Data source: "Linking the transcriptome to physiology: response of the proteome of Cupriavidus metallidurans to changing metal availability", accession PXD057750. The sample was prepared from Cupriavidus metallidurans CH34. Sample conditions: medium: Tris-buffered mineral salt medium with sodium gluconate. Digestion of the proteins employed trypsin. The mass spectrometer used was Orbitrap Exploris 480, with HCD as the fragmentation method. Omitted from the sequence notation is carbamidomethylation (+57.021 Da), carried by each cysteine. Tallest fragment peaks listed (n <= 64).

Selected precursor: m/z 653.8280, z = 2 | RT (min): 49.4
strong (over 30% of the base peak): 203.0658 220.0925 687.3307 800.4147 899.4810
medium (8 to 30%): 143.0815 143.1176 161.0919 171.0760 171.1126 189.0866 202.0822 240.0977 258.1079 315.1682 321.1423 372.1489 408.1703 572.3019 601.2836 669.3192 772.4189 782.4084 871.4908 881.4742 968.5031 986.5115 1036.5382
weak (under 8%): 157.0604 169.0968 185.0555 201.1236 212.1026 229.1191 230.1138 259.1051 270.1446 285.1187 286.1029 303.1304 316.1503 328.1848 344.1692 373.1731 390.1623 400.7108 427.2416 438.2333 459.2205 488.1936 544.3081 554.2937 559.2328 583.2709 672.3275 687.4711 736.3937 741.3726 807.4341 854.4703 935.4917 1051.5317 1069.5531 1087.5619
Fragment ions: 220.0925 y2 +SN; 321.1423 y3 +T; 408.1703 y4 +S; 315.1682 b3 +KAD; 459.2205 b5 +GS; 572.3019 b6 +L; 687.3307 b7 +D; 344.1692 b7^2+; 800.4147 b8 +L; 400.7108 b8^2+; 899.4810 b9 +V; 986.5115 b10 +S; 1087.5619 b11 +T; 202.0822 y2-H2O; 203.0658 y2-NH3; 303.1304 y3-H2O; 390.1623 y4-H2O; 554.2937 b6-H2O; 669.3192 b7-H2O; 782.4084 b8-H2O; 881.4742 b9-H2O; 968.5031 b10-H2O; 1069.5531 b11-H2O; 544.3081 a6; 772.4189 a8; 871.4908 a9; 161.0919 int(ST-CO); 171.0760 int(ST-H2O); 189.0866 int(ST); 201.1236 int(SL); 229.1191 int(LD); 316.1503 int(SLD); 328.1848 int(DLV); 373.1731 int(DGSL)
Proposed peptide: KADGSLDLVSTSN - 99%
Modifications: none; Molecular formula: C53H91N15O23; Monoisotopic mass: 1305.6412 Da; Mass error: +0.2 ppm; From protein: Superoxide dismutase (sodB, Q1LR01); Taxon: Cupriavidus metallidurans; Termini: one end was not made by the enzyme